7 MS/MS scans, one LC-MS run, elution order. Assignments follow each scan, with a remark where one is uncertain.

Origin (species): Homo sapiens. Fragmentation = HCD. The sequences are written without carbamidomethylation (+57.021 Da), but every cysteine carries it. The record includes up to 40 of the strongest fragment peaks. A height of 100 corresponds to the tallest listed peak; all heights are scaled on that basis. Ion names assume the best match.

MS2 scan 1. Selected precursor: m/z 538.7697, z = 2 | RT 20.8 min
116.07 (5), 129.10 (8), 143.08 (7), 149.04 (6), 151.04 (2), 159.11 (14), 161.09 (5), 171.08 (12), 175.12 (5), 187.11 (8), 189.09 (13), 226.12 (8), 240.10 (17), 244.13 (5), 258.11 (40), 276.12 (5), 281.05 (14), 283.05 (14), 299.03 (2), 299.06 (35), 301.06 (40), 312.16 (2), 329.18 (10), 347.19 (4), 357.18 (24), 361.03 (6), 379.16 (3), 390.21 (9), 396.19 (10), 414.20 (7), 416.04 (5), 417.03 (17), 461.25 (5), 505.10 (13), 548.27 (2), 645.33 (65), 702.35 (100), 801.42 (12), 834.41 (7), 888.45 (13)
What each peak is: 175.12 (y1), 390.21 (y3), 461.25 (y4), 548.27 (y5), 645.33 (y6), 702.35 (y7), 801.42 (y8), 888.45 (y9), 189.09 (b2), 276.12 (b3), 171.08 (b2-H2O), 258.11 (b3-H2O), 357.18 (b4-H2O), 414.20 (b5-H2O), 161.09 (a2), 159.11 (internal SV-CO), 187.11 (internal SV), 226.12 (internal SVG-H2O), 244.13 (internal SVG)
Call: STSVGPSASQR
Posterior probability: 0.99
Molecular formula: C42H73N15O18 | Mass error: -0.9 ppm | Cleavages seen: 8 of 10 | Protein: Ras-related protein Rab-2B (RAB2B, Q8WUD1) | Protein positions: 194-204 | Organism: Homo sapiens | Observed mass: 1075.525 Da

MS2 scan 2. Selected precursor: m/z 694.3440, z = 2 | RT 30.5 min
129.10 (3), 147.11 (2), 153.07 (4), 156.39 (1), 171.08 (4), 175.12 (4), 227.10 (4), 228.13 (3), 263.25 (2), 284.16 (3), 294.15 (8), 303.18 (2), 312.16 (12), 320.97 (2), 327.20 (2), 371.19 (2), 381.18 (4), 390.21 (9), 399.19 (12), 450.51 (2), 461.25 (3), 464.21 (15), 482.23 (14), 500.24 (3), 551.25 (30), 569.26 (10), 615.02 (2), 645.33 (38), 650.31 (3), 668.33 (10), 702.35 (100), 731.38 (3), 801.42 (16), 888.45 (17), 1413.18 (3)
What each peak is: 175.12 (y1), 303.18 (y2), 390.21 (y3), 461.25 (y4), 645.33 (y6), 702.35 (y7), 801.42 (y8), 888.45 (y9), 312.16 (b3), 399.19 (b4), 500.24 (b5), 294.15 (b3-H2O), 381.18 (b4-H2O), 482.23 (b5-H2O), 569.26 (b6-H2O), 668.33 (b7-H2O), 171.08 (a2), 284.16 (a3), 371.19 (a4)
Call: [-17.0265]-QSISTSVGPSASQR
Posterior probability: 0.99
Molecular formula: C56H94N18O23 | Mass error: -0.3 ppm | Cleavages seen: 10 of 13 | Protein: Ras-related protein Rab-2B (RAB2B, Q8WUD1) | Protein positions: 191-204 | Organism: Homo sapiens | Observed mass: 1386.673 Da

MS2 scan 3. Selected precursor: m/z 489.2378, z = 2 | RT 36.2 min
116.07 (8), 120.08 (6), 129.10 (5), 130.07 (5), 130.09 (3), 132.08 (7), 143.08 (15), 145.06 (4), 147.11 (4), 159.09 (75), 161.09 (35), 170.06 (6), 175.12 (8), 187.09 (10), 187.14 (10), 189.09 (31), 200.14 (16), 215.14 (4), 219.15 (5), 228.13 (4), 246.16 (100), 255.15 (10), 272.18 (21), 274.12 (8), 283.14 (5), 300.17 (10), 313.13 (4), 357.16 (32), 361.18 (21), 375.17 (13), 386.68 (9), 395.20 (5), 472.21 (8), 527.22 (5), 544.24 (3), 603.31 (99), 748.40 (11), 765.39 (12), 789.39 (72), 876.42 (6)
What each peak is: 175.12 (y1), 246.16 (y2), 361.18 (y3), 603.31 (y5), 789.39 (y6), 395.20 (y6++), 876.42 (y7), 189.09 (b2), 375.17 (b3), 472.21 (y4-H2O), 386.68 (y6-NH3++), 357.16 (b3-H2O), 161.09 (a2), 272.18 (internal WL-CO), 274.12 (internal SW), 300.17 (internal WL), 544.24 (internal WLED), 159.09 (W immonium)
Call: TSWLEDAR
Posterior probability: 0.99
Molecular formula: C42H64N12O15 | Mass error: -0.4 ppm | Cleavages seen: 6 of 7 | Protein: Ras-related protein Rab-2B (RAB2B, Q8WUD1) | Protein positions: 98-105 | Organism: Homo sapiens | Observed mass: 976.461 Da

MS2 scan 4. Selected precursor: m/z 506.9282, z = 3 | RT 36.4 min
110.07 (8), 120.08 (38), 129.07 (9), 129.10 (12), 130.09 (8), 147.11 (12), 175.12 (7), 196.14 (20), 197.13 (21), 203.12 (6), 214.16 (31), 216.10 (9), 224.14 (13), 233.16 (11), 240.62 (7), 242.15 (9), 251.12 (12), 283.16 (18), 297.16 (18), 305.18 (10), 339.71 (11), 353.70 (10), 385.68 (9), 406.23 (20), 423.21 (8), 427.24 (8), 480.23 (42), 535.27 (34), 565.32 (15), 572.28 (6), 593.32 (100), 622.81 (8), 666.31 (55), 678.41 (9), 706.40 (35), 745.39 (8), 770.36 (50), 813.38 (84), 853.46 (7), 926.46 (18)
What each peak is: 147.11 (y1), 305.18 (y3), 406.23 (y4), 535.27 (y5), 666.31 (y6), 813.38 (y7), 926.46 (y8), 423.21 (b3), 480.23 (b4), 240.62 (b4++), 593.32 (b5), 297.16 (b5++), 706.40 (b6), 353.70 (b6++), 853.46 (b7), 427.24 (b7++), 129.10 (y1-H2O), 130.09 (y1-NH3), 565.32 (a5), 678.41 (a6), 110.07 (H immonium), 120.08 (F immonium)
Call: REHGLIFMETSAK
Posterior probability: 0.99
Molecular formula: C66H107N19O20S | Mass error: -2.2 ppm | Cleavages seen: 9 of 12 | Observed mass: 1517.763 Da

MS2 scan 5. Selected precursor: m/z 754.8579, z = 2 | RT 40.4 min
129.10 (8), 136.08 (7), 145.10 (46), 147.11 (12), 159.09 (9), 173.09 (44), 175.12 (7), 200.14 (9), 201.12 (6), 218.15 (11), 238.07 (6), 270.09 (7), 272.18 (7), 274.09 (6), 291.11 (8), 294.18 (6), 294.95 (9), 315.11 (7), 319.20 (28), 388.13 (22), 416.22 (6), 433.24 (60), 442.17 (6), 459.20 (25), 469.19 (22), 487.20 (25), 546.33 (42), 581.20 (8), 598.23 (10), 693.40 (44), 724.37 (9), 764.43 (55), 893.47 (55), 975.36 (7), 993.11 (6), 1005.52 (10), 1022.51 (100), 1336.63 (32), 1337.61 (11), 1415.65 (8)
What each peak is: 147.11 (y1), 218.15 (y2), 319.20 (y3), 433.24 (y4), 546.33 (y5), 693.40 (y6), 764.43 (y7), 893.47 (y8), 1022.51 (y9), 274.09 (b2), 388.13 (b3), 487.20 (b4), 129.10 (y1-H2O), 200.14 (y2-H2O), 201.12 (y2-NH3), 416.22 (y4-NH3), 469.19 (b4-H2O), 598.23 (b5-H2O), 459.20 (a4), 145.10 (internal TA-CO), 173.09 (internal TA)
Call: [+42.0106]-ACNVEEAFINTAK
Posterior probability: 0.99
Molecular formula: C64H101N17O23S | Mass error: +2.4 ppm | Cleavages seen: 11 of 12 | Protein: Ras-related protein Rab-2B (RAB2B, Q8WUD1) | Protein positions: 153-165 | Organism: Homo sapiens | Observed mass: 1507.701 Da

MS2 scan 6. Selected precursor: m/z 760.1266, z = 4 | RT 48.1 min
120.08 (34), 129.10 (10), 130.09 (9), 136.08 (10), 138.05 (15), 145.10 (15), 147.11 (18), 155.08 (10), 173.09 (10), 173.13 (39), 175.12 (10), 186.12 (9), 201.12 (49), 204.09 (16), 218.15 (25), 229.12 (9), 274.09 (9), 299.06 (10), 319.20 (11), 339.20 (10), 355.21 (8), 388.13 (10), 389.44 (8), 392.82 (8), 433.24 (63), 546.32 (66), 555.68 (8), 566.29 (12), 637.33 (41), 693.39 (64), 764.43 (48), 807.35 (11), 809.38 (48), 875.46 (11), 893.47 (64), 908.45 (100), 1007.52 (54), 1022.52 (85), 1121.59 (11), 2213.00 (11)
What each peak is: 147.11 (y1), 218.15 (y2), 319.20 (y3), 433.24 (y4), 546.32 (y5), 693.39 (y6), 764.43 (y7), 893.47 (y8), 1022.52 (y9), 1121.59 (y10), 129.10 (y1-H2O), 130.09 (y1-NH3), 201.12 (y2-NH3), 875.46 (y8-H2O), 145.10 (internal TA-CO), 155.08 (internal TA-H2O), 173.09 (internal TA), 229.12 (internal VE), 120.08 (F immonium)
Call: [+43.0058]-REHGLIFMETSAKTASNVEEAFINTAK
Posterior probability: 0.85
Molecular formula: C131H209N37O44S | Mass error: -6.6 ppm | Cleavages seen: 10 of 26 | Protein: Ras-related protein Rab-2A (RAB2A, P61019) | Protein positions: 139-165 | Organism: Homo sapiens | Observed mass: 3036.477 Da

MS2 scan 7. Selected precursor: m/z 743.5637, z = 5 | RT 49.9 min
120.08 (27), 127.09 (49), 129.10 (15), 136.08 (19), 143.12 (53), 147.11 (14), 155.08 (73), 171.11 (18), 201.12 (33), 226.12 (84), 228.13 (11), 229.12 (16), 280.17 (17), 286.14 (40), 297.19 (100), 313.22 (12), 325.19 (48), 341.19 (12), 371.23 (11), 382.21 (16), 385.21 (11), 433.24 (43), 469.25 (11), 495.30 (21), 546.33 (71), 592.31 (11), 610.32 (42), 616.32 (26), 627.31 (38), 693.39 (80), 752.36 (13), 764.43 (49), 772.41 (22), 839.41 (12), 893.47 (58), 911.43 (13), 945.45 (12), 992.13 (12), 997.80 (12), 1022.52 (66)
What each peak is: 147.11 (y1), 433.24 (y4), 546.33 (y5), 693.39 (y6), 764.43 (y7), 893.47 (y8), 1022.52 (y9), 129.10 (y1-H2O), 201.12 (y2-NH3), 120.08 (F immonium)
Call: [+42.0106]-EGEAFAREHGLIFMETSAKTACNVEEAFINTAK
Posterior probability: 0.60
Observed mass: 3712.782 Da